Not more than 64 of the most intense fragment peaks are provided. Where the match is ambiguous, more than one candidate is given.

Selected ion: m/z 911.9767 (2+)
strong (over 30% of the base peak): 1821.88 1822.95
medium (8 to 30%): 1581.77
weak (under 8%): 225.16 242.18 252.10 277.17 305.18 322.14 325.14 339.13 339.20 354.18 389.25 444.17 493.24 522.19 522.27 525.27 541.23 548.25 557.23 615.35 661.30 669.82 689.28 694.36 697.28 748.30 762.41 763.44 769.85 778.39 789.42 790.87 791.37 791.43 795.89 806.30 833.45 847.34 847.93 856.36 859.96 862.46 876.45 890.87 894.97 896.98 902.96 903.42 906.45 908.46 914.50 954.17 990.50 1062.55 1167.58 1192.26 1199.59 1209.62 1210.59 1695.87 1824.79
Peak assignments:
* 225.16 = b2-NH3
* 242.18 = b2
* 522.27 = y4
* 615.35 = b5
* 669.82 = y12-NH3++
* 762.41 = b6
* 789.42 = y7
* 791.37 = y14++
* 833.45 = b7
* 847.93 = y15++
* 876.45 = y8
* 902.96 = prec-H2O++
* 990.50 = y9
* 1581.77 = y14
* 1822.95 = prec
Sequence: KLPEFFANSPAVSPYR [90%]
Precursor mass error: -1.4 ppm | Share of listed intensity explained: 50% | Backbone bonds with an ion: 8 of 15 | From protein: DNA polymerase III, delta' subunit (CCNA_01899, A0A0H3C919) | Taxon: Caulobacter vibrioides | Observed mass: 1821.939 Da | Order not shown by the fragments: P3-F5, P10-V12, S13-R16

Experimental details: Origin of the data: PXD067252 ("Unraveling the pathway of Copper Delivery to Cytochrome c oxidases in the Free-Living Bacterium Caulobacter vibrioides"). The sample originates from Caulobacter vibrioides NA1000. For digestion, trypsin was used. Acquisition was done on timsTOF Pro.